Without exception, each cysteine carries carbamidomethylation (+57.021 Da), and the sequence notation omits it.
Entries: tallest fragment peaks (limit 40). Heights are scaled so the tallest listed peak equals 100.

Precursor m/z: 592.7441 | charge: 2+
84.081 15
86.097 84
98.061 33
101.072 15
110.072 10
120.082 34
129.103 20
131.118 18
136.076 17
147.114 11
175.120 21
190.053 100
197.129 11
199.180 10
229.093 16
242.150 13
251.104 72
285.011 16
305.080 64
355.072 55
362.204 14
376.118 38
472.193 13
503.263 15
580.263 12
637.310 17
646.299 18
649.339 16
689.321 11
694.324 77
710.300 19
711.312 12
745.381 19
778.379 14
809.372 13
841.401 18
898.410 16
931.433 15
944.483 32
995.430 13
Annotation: Imm-K-NH3 at 84.08; y(1)-H2O at 129.10; y(1) at 147.11; b(1) at 190.05; b(2) at 305.08; b(3) at 376.12; y(6) at 710.30; y(7) at 809.37; y(9)-CH4SO at 931.43; y(9) at 995.43
Peptide candidates:
- (ac)-M(ox)DAVDATM(ox)EK (prob. 99%)
Modifications: acetylation on the N-terminus, oxidation on M1 and oxidation on M8; Chemical formula: C46H77N11O21S2; Calculated mass: 1183.4737 Da; Precursor error: -0.0 ppm; Explained intensity: 30%; Cleavages seen: 5 of 9; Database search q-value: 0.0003; Measured neutral mass: 1183.474 Da; Order taken from the database: D5-E9

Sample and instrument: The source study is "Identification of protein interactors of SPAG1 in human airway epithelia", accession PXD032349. The analysed material came from Homo sapiens. The sample was digested using trypsin. Instrument = Q Exactive HF; fragmentation = HCD.